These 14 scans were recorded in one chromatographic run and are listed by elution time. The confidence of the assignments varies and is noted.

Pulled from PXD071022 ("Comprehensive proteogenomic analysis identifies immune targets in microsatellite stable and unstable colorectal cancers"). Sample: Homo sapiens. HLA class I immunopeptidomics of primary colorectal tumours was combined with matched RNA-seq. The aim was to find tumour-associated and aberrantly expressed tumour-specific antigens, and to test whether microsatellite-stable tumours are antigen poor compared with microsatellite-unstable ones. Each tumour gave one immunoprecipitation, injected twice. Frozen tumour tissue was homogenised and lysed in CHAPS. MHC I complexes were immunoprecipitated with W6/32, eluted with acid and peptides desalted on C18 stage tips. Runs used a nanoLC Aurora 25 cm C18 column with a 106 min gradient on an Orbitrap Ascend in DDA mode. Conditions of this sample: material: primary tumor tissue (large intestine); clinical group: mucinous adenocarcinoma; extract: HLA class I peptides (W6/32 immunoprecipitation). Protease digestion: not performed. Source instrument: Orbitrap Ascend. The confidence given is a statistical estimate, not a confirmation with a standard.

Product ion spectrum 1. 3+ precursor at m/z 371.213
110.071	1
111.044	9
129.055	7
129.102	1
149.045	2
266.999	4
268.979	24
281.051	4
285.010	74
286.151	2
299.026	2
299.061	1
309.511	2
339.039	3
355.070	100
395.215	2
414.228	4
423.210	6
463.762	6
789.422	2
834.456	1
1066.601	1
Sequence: REHVTKTQI
Certainty: 0.90
Other possibilities: none found
Modified residues: none
Protein match: ATP-dependent RNA helicase DHX58 (DHX58, Q96C10)
Protein positions: 312-320
Protein's organism: Homo sapiens
Stretches of unproven order: R1-E2, V4-I9
Labelled peaks: 423.210 b3 | 395.215 a3 | 286.151 b2 | 110.071 H immonium | 834.456 b7-H2O

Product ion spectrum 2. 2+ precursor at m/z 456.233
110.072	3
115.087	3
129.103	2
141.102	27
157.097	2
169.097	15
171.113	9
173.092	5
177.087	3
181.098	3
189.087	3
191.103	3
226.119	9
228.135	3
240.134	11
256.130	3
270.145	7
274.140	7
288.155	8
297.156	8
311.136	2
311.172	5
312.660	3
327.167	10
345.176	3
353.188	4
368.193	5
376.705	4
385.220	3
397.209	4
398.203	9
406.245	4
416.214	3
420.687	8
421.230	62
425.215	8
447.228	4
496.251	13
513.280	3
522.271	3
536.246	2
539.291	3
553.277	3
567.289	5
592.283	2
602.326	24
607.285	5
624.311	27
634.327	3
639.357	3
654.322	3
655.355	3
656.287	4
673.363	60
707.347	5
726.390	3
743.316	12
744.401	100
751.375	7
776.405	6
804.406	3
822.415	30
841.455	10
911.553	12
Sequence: APQAQAGPTA
Certainty: 0.99
Other possibilities: none found
Modified residues: none
Protein match: Hepatocyte growth factor-regulated tyrosine kinase substrate (HGS, O14964)
Protein positions: 647-656
Protein's organism: Homo sapiens
Stretches of unproven order: A1-P2
Labelled peaks: 822.415 b9 | 624.311 b7 | 141.102 a2 | 169.097 b2 | 496.251 b5 | 327.167 y4-H2O | 398.203 y5-H2O | 226.119 internal AGP | 297.156 b3 | 425.215 internal PQAQ | 288.155 y3 | 270.145 y3-H2O | 567.289 b6 | 173.092 y2-H2O | 607.285 b7-NH3 | 368.193 b4 | 447.228 precursor-H2O++ | 256.130 internal GPT | 553.277 internal PQAQAG | 191.103 y2 | 804.406 b9-H2O | 416.214 y5 | 345.176 y4 | 539.291 a6

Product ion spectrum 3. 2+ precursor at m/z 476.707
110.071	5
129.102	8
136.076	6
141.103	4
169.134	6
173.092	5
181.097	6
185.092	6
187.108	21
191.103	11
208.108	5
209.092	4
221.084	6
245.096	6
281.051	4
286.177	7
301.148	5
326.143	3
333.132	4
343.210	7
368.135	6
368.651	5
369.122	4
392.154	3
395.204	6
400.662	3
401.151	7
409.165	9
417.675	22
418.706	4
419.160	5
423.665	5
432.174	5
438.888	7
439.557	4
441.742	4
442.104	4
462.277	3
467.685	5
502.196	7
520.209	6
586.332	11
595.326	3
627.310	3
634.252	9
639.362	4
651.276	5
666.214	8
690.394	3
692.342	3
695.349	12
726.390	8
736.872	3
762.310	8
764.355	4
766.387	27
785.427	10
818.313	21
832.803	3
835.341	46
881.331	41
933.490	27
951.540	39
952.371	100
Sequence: M[Oxidation]PSSTNQTA
Certainty: 0.90
Other possibilities: none found
Modified residues: oxidation on M1
Protein match: Krueppel-like factor 5 (KLF5, Q13887)
Protein positions: 239-247
Protein's organism: Homo sapiens
Stretches of unproven order: M1-P2, T8-A9
Labelled peaks: 191.103 y2 | 634.252 b6 | 762.310 b7 | 502.196 b5-H2O | 401.151 b4-H2O | 181.097 b2-CH4SO | 245.096 b2 | 520.209 b5 | 301.148 y3-H2O | 173.092 y2-H2O | 419.160 b4

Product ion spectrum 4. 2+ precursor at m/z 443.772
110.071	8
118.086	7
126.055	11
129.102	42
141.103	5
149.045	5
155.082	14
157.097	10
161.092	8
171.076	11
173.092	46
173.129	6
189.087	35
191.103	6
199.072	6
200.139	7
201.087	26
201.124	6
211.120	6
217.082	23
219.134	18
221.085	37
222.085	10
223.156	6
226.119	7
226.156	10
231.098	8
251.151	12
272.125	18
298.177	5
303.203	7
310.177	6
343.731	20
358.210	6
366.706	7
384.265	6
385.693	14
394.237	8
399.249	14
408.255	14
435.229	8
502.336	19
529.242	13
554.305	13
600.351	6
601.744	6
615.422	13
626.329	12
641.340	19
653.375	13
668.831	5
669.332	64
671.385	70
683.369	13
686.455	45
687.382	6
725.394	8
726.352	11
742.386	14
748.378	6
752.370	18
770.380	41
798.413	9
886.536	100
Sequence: AEALKAKGV
Certainty: 0.99
Other possibilities: none found
Modified residues: none
Protein match: Peroxiredoxin-5, mitochondrial (PRDX5, P30044)
Protein positions: 112-120
Protein's organism: Homo sapiens
Stretches of unproven order: K5-A6, K7-G8
Labelled peaks: 886.536 precursor | 173.092 a2 | 686.455 y7 | 201.087 b2 | 343.731 y7++ | 502.336 y5 | 272.125 b3 | 399.249 y8-H2O++ | 408.255 y8++ | 615.422 y6 | 157.097 y2-H2O | 118.086 y1 | 303.203 y3

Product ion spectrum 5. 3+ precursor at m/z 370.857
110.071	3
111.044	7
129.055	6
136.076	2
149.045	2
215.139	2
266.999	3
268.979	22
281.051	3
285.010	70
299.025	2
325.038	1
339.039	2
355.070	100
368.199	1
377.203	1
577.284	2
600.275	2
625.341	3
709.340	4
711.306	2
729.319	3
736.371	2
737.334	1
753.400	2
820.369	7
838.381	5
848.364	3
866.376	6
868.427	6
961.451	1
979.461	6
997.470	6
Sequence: IEDQAREHI
Certainty: 0.90
Other possibilities: none found
Modified residues: none
Protein match: Terminal uridylyltransferase 7 (TUT7, Q5VYS8)
Protein positions: 1017-1025
Protein's organism: Homo sapiens
Stretches of unproven order: A5-H8
Labelled peaks: 997.470 y8 | 979.461 b8 | 868.427 y7 | 110.071 H immonium | 625.341 y5 | 215.139 a2 | 753.400 y6 | 736.371 y6-NH3 | 961.451 b8-H2O | 368.199 y6-H2O++ | 377.203 y6++

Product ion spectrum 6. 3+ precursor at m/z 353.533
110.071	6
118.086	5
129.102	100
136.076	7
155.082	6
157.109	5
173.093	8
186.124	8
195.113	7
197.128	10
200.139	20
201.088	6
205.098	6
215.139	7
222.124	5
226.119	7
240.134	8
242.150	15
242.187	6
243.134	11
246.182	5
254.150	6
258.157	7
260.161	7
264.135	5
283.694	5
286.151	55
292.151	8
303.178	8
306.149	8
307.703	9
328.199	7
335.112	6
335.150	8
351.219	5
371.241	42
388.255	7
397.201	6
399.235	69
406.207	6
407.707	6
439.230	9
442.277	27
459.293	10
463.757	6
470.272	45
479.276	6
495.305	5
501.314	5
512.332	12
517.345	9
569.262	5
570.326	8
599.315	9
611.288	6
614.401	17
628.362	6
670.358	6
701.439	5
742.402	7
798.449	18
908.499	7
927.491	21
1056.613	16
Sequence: IEDSPTKRL
Certainty: 0.90
Other possibilities: none found
Modified residues: none
Protein match: Forkhead box protein N3 (FOXN3, O00409)
Protein positions: 127-135
Protein's organism: Homo sapiens
Stretches of unproven order: I1-E2, T6-R8
Labelled peaks: 927.491 b8 | 200.139 y3-NH3++ | 798.449 y7-H2O | 614.401 y5 | 243.134 b2 | 517.345 y4 | 307.703 y5++ | 215.139 a2 | 351.219 y6++
Probably mixed in: REIAEAKQI [z=3] - 260.161 y2 | 286.151 b2 | 388.255 y3 | 399.235 b3 | 459.293 y4 | 470.272 b4 | 599.315 b5 | 670.358 b6

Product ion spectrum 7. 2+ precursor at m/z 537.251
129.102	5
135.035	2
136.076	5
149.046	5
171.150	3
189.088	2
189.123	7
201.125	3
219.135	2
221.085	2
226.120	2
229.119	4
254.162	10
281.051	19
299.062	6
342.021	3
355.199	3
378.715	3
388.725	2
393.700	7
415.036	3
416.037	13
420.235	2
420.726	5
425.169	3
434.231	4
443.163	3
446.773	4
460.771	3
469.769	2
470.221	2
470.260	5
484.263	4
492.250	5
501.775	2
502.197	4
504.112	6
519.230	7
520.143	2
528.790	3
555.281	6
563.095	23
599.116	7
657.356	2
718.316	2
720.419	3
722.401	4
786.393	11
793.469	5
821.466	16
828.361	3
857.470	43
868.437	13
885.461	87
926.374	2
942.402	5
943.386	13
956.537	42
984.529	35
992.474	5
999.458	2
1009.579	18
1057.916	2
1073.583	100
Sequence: KEM[Oxidation]NPPDNI
Certainty: 0.90
Other possibilities: none found
Modified residues: oxidation on M3
Protein match: Interleukin-18 (IL18, Q14116)
Protein positions: 120-128
Protein's organism: Homo sapiens
Stretches of unproven order: K1-N4, P5-D7
Labelled peaks: 519.230 b4 | 555.281 y5 | 942.402 b8 | 229.119 y2-NH3 | 502.197 b4-NH3 | 828.361 b7

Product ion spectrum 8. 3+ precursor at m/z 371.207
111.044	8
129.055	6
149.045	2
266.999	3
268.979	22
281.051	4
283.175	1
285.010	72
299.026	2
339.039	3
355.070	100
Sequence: GEHQLMKRI
Certainty: 0.60
Other possibilities: none found
Labelled peaks: no assignments

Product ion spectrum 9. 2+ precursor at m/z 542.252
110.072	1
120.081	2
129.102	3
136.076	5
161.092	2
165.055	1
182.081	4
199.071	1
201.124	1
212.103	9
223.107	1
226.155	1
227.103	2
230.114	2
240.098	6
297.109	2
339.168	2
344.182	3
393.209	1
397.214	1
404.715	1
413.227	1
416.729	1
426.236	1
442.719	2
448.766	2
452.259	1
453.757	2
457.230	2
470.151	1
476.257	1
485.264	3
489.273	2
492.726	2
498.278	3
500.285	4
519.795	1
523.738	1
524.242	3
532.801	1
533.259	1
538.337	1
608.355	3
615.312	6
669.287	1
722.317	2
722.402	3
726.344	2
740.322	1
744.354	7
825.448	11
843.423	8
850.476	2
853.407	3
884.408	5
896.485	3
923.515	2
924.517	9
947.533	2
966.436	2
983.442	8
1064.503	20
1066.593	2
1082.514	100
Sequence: [Gln->pyro-Glu]-QEVEDRPEV
Certainty: 0.90
Other possibilities: none found
Modified residues: cyclisation to pyroglutamate on the N-terminus
Protein match: Box C/D snoRNA protein 1 (ZNHIT6, Q9NWK9)
Protein positions: 99-107
Protein's organism: Homo sapiens
Stretches of unproven order: Q1-E2, P7-V9
Labelled peaks: 843.423 y7 | 744.354 y6 | 615.312 y5 | 500.285 y4 | 344.182 y3 | 726.344 y6-H2O | 722.317 b6-H2O | 740.322 b6

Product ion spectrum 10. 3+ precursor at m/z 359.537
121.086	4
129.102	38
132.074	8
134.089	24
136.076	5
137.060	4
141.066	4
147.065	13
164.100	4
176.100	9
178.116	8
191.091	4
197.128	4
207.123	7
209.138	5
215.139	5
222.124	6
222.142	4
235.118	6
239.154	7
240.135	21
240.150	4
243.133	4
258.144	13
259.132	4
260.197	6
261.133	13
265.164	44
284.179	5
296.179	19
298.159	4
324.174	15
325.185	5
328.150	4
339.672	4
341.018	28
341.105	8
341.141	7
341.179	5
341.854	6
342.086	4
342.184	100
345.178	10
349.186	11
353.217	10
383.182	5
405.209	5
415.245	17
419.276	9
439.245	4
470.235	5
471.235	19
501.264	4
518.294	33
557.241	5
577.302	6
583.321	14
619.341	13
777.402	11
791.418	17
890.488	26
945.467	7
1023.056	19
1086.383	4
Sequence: KESLTTREI
Certainty: 0.90
Other possibilities: none found
Modified residues: none
Protein match: Neuroepithelial cell-transforming gene 1 protein (NET1, Q7Z628)
Protein positions: 165-173
Protein's organism: Homo sapiens
Stretches of unproven order: K1-E2, T6-I9
Labelled peaks: 518.294 y4 | 240.135 b2-H2O | 258.144 b2 | 619.341 y5 | 345.178 b3 | 328.150 b3-NH3 | 243.133 y2-H2O | 501.264 y4-NH3

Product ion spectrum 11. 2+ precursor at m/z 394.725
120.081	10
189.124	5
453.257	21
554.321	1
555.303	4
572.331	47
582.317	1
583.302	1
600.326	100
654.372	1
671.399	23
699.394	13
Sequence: RPAAGFVA
Certainty: 0.90
Other possibilities: none found
Modified residues: none
Protein match: Monocarboxylate transporter 4 (SLC16A3, O15427)
Protein positions: 278-285
Protein's organism: Homo sapiens
Stretches of unproven order: R1-G5
Labelled peaks: 600.326 b6 | 572.331 a6 | 671.399 a7 | 453.257 b5 | 699.394 b7 | 120.081 F immonium | 189.124 y2 | 582.317 b6-H2O | 583.302 b6-NH3

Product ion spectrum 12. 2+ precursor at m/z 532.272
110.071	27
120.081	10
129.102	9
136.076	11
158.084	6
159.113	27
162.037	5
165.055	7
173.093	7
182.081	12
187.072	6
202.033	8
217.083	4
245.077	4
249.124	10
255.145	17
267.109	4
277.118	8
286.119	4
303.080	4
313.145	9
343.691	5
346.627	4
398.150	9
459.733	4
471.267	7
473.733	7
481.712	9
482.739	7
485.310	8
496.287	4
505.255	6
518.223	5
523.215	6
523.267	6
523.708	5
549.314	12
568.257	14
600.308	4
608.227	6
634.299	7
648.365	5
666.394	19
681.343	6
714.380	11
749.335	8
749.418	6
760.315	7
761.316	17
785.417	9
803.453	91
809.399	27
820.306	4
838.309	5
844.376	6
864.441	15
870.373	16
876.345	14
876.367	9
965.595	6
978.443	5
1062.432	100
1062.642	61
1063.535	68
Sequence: MEHGIIQHV
Certainty: 0.99
Other possibilities: none found
Modified residues: none
Protein match: DEP domain-containing mTOR-interacting protein (DEPTOR, Q8TB45)
Protein positions: 194-202
Protein's organism: Homo sapiens
Stretches of unproven order: M1-E2, G4-I5
Labelled peaks: 803.453 y7 | 1063.535 precursor | 809.399 b7 | 110.071 H immonium | 666.394 y6 | 255.145 y2 | 568.257 b5 | 398.150 b3 | 473.733 b8++ | 681.343 b6 | 523.267 precursor-H2O++ | 496.287 y4

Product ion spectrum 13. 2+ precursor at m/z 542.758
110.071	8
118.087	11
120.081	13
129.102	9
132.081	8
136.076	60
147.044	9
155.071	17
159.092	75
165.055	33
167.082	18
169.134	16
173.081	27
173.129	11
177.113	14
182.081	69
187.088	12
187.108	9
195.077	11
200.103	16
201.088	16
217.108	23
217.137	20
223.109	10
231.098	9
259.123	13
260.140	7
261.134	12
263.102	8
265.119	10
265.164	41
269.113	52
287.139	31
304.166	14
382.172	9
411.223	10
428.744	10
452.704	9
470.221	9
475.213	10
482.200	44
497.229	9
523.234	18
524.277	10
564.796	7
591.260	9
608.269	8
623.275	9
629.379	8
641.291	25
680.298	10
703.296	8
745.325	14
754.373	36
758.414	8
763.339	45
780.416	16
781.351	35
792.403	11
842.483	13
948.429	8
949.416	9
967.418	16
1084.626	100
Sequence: SEHQPTTWV
Certainty: 0.98
Other possibilities: none found
Modified residues: none
Protein match: Dolichyl-diphosphooligosaccharide--protein glycosyltransferase subunit STT3B (STT3B, Q8TCJ2)
Protein positions: 404-412
Protein's organism: Homo sapiens
Stretches of unproven order: S1-Q4, P5-T6
Labelled peaks: 159.092 W immonium | 763.339 b7-H2O | 482.200 b4 | 781.351 b7 | 967.418 b8 | 304.166 y2 | 118.087 y1 | 680.298 b6 | 475.213 b8-H2O++ | 949.416 b8-H2O | 382.172 b7-H2O++ | 110.071 H immonium

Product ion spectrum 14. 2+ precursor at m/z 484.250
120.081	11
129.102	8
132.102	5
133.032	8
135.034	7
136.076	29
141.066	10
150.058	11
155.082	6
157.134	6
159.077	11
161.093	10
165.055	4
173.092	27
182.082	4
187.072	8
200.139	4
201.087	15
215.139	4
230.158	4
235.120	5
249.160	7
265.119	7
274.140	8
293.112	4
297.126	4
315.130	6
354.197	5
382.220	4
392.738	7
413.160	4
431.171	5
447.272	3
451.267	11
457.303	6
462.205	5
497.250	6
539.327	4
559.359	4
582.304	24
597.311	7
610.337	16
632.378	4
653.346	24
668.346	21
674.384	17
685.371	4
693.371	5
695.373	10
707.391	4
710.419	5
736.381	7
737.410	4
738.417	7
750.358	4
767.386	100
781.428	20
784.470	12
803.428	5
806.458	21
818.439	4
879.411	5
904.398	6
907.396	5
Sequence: GEIAKATFM
Certainty: 0.99
Other possibilities: none found
Modified residues: none
Protein match: Clathrin interactor 1 (CLINT1, Q14677)
Protein positions: 45-53
Protein's organism: Homo sapiens
Stretches of unproven order: G1-E2, K5-T7
Labelled peaks: 668.346 y6 | 781.428 y7 | 120.081 F immonium | 159.077 a2 | 150.058 y1 | 187.072 b2 | 597.311 y5 | 297.126 y2 | 818.439 b8